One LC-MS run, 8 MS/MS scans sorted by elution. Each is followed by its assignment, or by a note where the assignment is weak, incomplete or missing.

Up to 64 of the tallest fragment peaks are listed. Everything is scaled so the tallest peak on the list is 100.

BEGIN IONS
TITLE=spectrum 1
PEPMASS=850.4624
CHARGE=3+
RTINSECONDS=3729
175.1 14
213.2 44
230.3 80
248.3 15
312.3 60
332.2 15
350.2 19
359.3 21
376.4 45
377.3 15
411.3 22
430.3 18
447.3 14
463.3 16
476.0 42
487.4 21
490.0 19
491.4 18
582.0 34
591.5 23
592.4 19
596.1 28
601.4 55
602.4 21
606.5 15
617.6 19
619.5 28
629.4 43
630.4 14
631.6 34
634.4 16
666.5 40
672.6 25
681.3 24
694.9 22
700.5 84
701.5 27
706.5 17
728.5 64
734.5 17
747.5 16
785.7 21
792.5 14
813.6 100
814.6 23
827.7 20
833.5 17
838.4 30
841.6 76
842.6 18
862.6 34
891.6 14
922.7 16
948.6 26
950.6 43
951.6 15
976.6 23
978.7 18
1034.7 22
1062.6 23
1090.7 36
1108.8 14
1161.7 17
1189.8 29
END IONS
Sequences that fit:
#1 (tmt)-SLGNVIHPDVVVNGGQDQS(fo)K(tmt) | medium
Identified fragments: [(813.6, "b6"), (700.5, "b5"), (601.4, "b4"), (376.4, "y1"), (950.6, "b7"), (476.0, "b7^2"), (1090.7, "y8"), (631.6, "b10^2"), (862.6, "y5"), (582.0, "b9^2"), (1189.8, "y9"), (619.5, "y3"), (701.5, "b5 M+1"), (681.3, "b11^2"), (814.6, "b6 M+1"), (976.6, "y7"), (359.3, "y1-17"), (602.4, "b4 M+1"), (487.4, "b3"), (617.6, "y15^3"), (491.4, "y2"), (430.3, "b2"), (734.5, "y4"), (922.7, "a7"), (377.3, "y1 M+1"), (951.6, "b7 M+1")]

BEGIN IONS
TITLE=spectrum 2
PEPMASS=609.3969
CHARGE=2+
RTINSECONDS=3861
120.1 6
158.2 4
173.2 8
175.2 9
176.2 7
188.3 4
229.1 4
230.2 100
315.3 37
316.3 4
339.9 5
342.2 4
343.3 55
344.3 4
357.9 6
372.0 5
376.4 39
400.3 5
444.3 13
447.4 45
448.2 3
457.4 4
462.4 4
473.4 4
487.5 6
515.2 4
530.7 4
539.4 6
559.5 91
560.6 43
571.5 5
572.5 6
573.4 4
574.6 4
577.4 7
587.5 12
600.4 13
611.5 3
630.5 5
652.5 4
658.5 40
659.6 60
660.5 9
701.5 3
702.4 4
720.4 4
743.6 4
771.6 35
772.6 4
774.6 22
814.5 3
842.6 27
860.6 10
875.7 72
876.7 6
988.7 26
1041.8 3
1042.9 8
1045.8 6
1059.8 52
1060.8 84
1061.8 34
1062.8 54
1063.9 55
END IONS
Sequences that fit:
#1 (tmt)-ITDVLAK(tmt) | high
Mods: a TMT 6/10/11-plex tag on the N-terminus and a TMT 6/10/11-plex tag on K7
Formula: C50[13C]8H102N10[15N]2O15
Cleavages seen: 6 of 6
Protein match: Protein CMSS1 (CMSS1, Q9BQ75)
Identified fragments: [(559.5, "b3"), (875.7, "y6"), (659.6, "y4"), (343.3, "b1"), (447.4, "y2"), (658.5, "b4"), (376.4, "y1"), (315.3, "a1"), (771.6, "b5"), (842.6, "b6"), (774.6, "y5"), (444.3, "b2"), (600.4, "precursor-18^2"), (660.5, "y4 M+1"), (876.7, "y6 M+1"), (630.5, "a4"), (743.6, "a5"), (772.6, "b5 M+1"), (448.2, "y2 M+1")]

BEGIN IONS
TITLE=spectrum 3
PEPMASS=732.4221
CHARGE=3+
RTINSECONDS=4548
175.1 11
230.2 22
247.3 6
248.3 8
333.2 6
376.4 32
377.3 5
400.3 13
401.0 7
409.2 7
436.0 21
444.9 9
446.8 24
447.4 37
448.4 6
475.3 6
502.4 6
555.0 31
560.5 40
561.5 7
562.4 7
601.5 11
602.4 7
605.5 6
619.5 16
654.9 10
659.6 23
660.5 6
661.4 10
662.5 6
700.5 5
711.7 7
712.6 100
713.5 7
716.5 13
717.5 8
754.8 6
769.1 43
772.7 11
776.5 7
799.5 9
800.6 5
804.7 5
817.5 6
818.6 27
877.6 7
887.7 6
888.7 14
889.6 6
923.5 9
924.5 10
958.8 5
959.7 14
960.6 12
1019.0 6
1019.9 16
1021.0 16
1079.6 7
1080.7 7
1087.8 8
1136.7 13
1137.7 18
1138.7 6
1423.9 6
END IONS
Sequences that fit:
#1 (tmt)-W(kyn)K(tmt)DTDEADLVLAK(tmt) | fairly high
Mods: a TMT 6/10/11-plex tag on the N-terminus, oxidation to kynurenine on W1, a TMT 6/10/11-plex tag on K2 and a TMT 6/10/11-plex tag on K13
Formula: C90[13C]12H166N19[15N]3O30
Cleavages seen: 10 of 12
Protein match: Chromobox protein homolog 5 (CBX5, P45973)
Identified fragments: [(712.6, "b8^2"), (769.1, "b9^2"), (560.5, "y3"), (447.4, "y2"), (376.4, "y1"), (555.0, "b5^2"), (818.6, "b10^2"), (446.8, "b3^2"), (659.6, "y4"), (619.5, "b6^2"), (888.7, "y12^2"), (772.7, "y5"), (654.9, "b7^2"), (1087.8, "y8"), (561.5, "y3 M+1"), (1080.7, "a5"), (1423.9, "b8"), (660.5, "y4 M+1"), (448.4, "y2 M+1"), (887.7, "y6"), (377.3, "y1 M+1"), (958.8, "y7")]

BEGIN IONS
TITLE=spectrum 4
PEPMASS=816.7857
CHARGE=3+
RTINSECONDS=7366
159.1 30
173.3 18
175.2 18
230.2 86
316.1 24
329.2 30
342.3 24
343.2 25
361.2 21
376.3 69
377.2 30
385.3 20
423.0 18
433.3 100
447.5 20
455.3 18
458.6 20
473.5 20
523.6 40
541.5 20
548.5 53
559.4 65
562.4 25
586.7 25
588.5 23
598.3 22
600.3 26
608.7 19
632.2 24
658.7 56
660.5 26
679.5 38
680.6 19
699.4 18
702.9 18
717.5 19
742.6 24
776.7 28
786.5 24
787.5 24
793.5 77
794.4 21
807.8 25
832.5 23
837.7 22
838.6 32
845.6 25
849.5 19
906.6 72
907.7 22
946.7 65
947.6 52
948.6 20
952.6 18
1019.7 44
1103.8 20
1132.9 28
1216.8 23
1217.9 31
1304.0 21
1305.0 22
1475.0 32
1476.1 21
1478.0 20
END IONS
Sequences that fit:
#1 (tmt)-MVVTGDNVGNVILLNMDGK(tmt) at M+1 | high
Mods: a TMT 6/10/11-plex tag on the N-terminus and a TMT 6/10/11-plex tag on K19
Formula: C100[13C]8H185N25[15N]2O32S2
Cleavages seen: 15 of 18
Protein match: DNA damage-binding protein 2 (DDB2, Q92466)
Identified fragments: [(433.3, "y2"), (793.5, "y5"), (906.6, "y6"), (376.3, "y1"), (946.7, "b7"), (559.4, "b3"), (658.7, "b11^2"), (548.5, "y3"), (1019.7, "y7"), (679.5, "y4"), (660.5, "b4"), (742.6, "y12-18^2"), (1216.8, "b10"), (832.5, "b6"), (907.7, "y6 M+1"), (794.4, "y5 M+1"), (361.2, "b1"), (680.6, "y4 M+1"), (717.5, "b5")]

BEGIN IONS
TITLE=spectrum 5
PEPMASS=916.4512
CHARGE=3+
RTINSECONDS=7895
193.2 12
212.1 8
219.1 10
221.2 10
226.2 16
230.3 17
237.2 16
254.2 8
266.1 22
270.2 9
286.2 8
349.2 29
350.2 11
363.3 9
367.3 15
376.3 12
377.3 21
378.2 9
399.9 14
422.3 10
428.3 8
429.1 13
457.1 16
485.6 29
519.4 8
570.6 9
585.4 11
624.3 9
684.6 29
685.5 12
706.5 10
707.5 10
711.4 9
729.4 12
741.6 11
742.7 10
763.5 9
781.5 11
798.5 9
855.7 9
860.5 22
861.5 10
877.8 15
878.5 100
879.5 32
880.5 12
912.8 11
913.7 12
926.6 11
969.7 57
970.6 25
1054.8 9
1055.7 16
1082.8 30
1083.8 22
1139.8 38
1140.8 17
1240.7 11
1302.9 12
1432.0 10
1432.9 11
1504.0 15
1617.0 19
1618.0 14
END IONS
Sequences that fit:
#1 (tmt)-FPPLGGGGGIGYEANPGVPPATMSGSM | high
Mods: a TMT 6/10/11-plex tag on the N-terminus
Formula: C119[13C]4H188N29[15N]O37S2
Cleavages seen: 15 of 26
Protein match: Splicing factor, proline- and glutamine-rich (SFPQ, P23246)
Peptide ends: one end was not made by the enzyme
Identified fragments: [(878.5, "y9"), (969.7, "b9"), (1139.8, "b11"), (879.5, "y9 M+1"), (1082.8, "b10"), (684.6, "b4"), (485.6, "b9^2"), (970.6, "b9 M+1"), (860.5, "y9-18"), (1083.8, "b10 M+1"), (377.3, "b1"), (1617.0, "b15"), (1140.8, "b11 M+1"), (457.1, "b8^2"), (237.2, "y2"), (1618.0, "b15 M+1"), (1302.9, "b12"), (685.5, "b4 M+1"), (912.8, "b8"), (926.6, "b18-18^2"), (741.6, "b5"), (1432.9, "b13 M+1"), (781.5, "y8"), (861.5, "y9-18 M+1"), (1432.0, "b13"), (763.5, "y8-18"), (855.7, "b7"), (798.5, "b6"), (1054.8, "a10"), (363.3, "y4-18"), (570.6, "b11^2")]

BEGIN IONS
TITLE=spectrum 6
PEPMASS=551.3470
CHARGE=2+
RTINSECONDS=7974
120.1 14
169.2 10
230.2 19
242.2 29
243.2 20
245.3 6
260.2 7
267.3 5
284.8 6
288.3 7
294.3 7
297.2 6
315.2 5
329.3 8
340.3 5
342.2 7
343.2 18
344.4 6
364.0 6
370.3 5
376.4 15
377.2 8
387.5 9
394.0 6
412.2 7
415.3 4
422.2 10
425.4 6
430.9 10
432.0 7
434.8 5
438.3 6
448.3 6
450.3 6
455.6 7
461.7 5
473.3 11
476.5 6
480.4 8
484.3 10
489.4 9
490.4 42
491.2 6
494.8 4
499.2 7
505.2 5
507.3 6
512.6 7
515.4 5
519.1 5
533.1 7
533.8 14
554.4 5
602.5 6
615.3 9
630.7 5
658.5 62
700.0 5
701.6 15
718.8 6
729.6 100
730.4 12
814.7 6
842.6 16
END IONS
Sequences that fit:
#1 (tmt)-IFPAALQL | high
Mods: a TMT 6/10/11-plex tag on the N-terminus
Formula: C51[13C]4H89N10[15N]O12
Cleavages seen: 6 of 7
Protein match: Trifunctional purine biosynthetic protein adenosine-3 (GART, P22102)
Peptide ends: one end was not made by the enzyme
Identified fragments: [(729.6, "b5"), (658.5, "b4"), (490.4, "b2"), (242.2, "y2-18"), (343.2, "b1"), (842.6, "b6"), (701.6, "a5"), (120.1, "imm F"), (730.4, "b5 M+1"), (473.3, "b2-17"), (260.2, "y2"), (491.2, "b2 M+1"), (515.4, "y5")]

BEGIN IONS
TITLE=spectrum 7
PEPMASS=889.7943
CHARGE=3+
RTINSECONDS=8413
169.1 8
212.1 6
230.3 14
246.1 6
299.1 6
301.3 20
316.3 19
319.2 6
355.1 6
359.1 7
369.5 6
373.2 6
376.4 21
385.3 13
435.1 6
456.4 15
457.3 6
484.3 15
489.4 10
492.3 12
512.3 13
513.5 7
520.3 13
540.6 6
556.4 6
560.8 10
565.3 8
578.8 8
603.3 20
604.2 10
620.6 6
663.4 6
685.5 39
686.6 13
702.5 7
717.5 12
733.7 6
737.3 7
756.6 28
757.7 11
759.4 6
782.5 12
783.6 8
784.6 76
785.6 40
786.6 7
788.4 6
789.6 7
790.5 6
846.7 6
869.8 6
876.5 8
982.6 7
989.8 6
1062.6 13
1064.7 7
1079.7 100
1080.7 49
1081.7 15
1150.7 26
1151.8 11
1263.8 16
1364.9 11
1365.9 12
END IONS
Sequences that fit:
#1 (tmt)-APPW(kyn)VPAM(ox)GFTLAPSLGC(cam)FVGSR | fairly high
Mods: a TMT 6/10/11-plex tag on the N-terminus, oxidation to kynurenine on W4, oxidation on M8 and carbamidomethylation on C18
Formula: C119[13C]4H188N29[15N]O32S2
Cleavages seen: 10 of 22
Protein match: Translocator protein (TSPO, P30536)
Identified fragments: [(1079.7, "y10"), (784.6, "b5"), (1080.7, "y10 M+1"), (785.6, "b5 M+1"), (685.5, "b4"), (756.6, "y14^2 or a5"), (1150.7, "y11"), (301.3, "b1"), (1263.8, "y12"), (686.6, "b4 M+1"), (1062.6, "y10-17"), (782.5, "y7"), (1364.9, "y13"), (1151.8, "y11 M+1"), (982.6, "y9"), (540.6, "y10^2"), (319.2, "y3")]

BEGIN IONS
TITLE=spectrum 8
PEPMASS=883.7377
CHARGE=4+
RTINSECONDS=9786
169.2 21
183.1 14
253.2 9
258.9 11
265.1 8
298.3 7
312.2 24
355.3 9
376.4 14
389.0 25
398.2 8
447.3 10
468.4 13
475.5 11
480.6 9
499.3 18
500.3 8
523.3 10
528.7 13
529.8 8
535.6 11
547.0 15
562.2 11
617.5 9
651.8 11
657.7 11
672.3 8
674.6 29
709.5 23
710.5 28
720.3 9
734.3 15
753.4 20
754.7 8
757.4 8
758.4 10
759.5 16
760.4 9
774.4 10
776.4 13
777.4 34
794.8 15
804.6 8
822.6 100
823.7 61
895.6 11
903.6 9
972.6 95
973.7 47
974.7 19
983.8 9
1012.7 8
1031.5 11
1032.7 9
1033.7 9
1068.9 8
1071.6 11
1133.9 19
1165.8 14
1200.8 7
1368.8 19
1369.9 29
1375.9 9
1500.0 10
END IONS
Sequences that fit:
#1 (tmt)-LGVPLLPLTPAIYTGAVEEPAEVPVPEQGW(kyn)R | very low
Identified fragments: [(822.6, "b6"), (972.6, "y8"), (823.7, "b6 M+1"), (973.7, "y8 M+1"), (1369.9, "b25-18^2"), (389.0, "y6^2"), (709.5, "b5"), (1133.9, "b9"), (1368.8, "y12"), (499.3, "b3"), (183.1, "y2^2"), (776.4, "y6"), (1071.6, "y9"), (758.4, "y6-18"), (500.3, "b3 M+1"), (804.6, "b6-18"), (1200.8, "y10")]

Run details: The analysed material came from Homo sapiens. Digestion protease: trypsin. Acquisition: HCD on Orbitrap Fusion. MS2 resolution: low (0.5 m/z tolerance).